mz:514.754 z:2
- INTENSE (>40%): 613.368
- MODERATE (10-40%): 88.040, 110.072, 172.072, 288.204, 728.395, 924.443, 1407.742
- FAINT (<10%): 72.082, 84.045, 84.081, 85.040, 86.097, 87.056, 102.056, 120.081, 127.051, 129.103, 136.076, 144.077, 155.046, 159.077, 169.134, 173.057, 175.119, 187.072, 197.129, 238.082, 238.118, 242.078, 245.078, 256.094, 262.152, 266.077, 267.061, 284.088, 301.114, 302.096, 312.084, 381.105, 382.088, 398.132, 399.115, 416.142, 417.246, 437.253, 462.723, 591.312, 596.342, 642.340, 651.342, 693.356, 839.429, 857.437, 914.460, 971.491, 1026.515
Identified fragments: 175.119 [y1], 288.204 [y2], 417.246 [y3], 613.368 [y5], 728.395 [y6], 857.437 [y7], 914.460 [y8], 172.072 [b2], 301.114 [b3], 416.142 [b4], 596.342 [y5-NH3], 839.429 [y7-H2O], 155.046 [b2-NH3], 284.088 [b3-NH3], 398.132 [b4-H2O], 399.115 [b4-NH3], 87.056 [a1], 144.077 [a2], 159.077 [internal-GE-CO], 169.134 [internal-PV-CO], 187.072 [internal-GE], 197.129 [internal-PV], 245.078 [internal-ED], 302.096 [internal-GED], 72.082 [V immonium], 84.045 [E-H2O immonium], 86.097 [L/I immonium], 88.040 [D immonium], 102.056 [E immonium]
Plausible peptides:
1. NGEDPVEIR [0.99]
PTMs: none
Calculated mass: 1027.4934 Da
Backbone bonds with an ion: 7 of 8
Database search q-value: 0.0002

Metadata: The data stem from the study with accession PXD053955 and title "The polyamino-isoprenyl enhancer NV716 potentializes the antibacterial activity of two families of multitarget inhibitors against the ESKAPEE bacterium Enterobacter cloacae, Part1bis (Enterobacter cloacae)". This sample is of Enterobacter cloacae origin. Sample details: strain: ATCC 23355; material: cell lysate; extract: streptavidin enrichment of click-labelled proteins. Proteins were cut into peptides with trypsin. Mass spectrometer: Q Exactive Plus. Charge deconvolution was applied to those fragments whose charge was readable.